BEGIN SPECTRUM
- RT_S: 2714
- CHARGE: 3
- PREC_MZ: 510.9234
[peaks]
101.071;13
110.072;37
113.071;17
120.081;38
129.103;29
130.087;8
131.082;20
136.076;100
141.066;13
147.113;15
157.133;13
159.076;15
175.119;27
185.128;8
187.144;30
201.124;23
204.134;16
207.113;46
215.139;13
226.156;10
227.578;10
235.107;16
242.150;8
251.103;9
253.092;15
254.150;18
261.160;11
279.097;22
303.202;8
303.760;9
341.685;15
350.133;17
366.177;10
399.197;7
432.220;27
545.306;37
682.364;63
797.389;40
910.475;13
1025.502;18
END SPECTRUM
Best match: GTIAYDIDHIQER
Reliability: 0.99
Other candidates: none
Modifications: none | Calculated monoisotopic mass: 1529.7474 Da | Error: +0.6 ppm | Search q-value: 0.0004 | From protein: Pyruvate dehydrogenase E1 component subunit alpha (Pdha1, Q7KVX1) | Location: 426-438 | Organism: Drosophila melanogaster
Annotation:
101.071: immonium Q
110.072: immonium H
131.082: a2
136.076: immonium Y
141.066: b2-H2O
157.133: internal IA-CO
159.076: b2
175.119: y1
185.128: internal IA
187.144: internal TI-CO
207.113: internal AY-CO
215.139: internal TI
235.107: internal AY
242.150: internal IQ
251.103: internal YD-CO
253.092: internal DH
254.150: b3-H2O
279.097: internal YD
341.685: y5++
350.133: internal AYD
366.177: internal IDH
399.197: y6++
432.220: y3
545.306: y4
682.364: y5
797.389: y6
910.475: y7
1025.502: y8

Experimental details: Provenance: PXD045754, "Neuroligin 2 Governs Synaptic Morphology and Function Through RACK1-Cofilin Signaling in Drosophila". Organism(s): Drosophila melanogaster. enzyme=trypsin. These are HCD spectra acquired on Q Exactive.